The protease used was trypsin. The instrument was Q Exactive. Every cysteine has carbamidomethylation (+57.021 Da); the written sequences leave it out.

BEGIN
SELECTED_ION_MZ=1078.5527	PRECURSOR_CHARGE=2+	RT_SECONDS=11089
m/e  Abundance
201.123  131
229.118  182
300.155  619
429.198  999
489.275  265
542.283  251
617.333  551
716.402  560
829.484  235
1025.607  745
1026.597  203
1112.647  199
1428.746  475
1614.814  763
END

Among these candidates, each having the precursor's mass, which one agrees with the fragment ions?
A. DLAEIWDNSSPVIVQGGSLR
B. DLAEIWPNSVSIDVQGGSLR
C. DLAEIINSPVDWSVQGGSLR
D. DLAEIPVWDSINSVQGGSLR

A
Ion types: b and y; matched: 12 for A, 9 for B, 8 for C and 8 for D.

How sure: high
Peak assignments: 201.12 = a2; 229.12 = b2; 300.16 = b3; 429.20 = b4; 489.28 = y5; 542.28 = b5; 617.33 = y6; 716.40 = y7; 829.48 = y8; 1025.61 = y10; 1112.65 = y11; 1428.75 = y14; 1614.81 = y15